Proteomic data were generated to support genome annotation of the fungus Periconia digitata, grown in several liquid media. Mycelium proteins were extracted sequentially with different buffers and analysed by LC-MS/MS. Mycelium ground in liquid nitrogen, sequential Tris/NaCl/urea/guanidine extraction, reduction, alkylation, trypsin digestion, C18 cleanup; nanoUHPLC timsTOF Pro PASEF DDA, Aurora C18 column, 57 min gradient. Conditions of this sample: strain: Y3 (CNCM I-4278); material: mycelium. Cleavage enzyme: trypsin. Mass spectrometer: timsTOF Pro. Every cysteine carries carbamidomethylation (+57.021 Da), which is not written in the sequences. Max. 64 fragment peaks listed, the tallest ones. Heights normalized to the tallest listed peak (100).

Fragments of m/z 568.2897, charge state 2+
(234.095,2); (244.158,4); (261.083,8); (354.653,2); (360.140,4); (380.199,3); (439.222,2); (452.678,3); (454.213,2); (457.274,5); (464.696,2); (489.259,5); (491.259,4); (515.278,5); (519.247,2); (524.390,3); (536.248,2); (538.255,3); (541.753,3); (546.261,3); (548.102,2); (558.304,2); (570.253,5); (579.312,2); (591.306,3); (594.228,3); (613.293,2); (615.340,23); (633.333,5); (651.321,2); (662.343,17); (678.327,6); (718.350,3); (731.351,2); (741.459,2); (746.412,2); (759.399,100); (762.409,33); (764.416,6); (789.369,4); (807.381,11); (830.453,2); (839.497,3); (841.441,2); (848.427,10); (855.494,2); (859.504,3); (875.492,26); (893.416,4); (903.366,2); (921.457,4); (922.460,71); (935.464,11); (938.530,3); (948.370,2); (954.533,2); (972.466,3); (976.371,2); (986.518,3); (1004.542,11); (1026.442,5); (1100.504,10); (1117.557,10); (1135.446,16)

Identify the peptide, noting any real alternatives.
1. MELFGTGGVPK (high, 99%)

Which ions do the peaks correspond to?
- y5, 457.274
- y7, 615.340
- y8, 762.409
- y9, 875.492
- y10, 1004.542
- y10-H2O, 986.518

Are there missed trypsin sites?
It has none.

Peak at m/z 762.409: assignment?
At m/z 762.409: y8, corresponding to the last 8 residues (FGTGGVPK), charge 1+.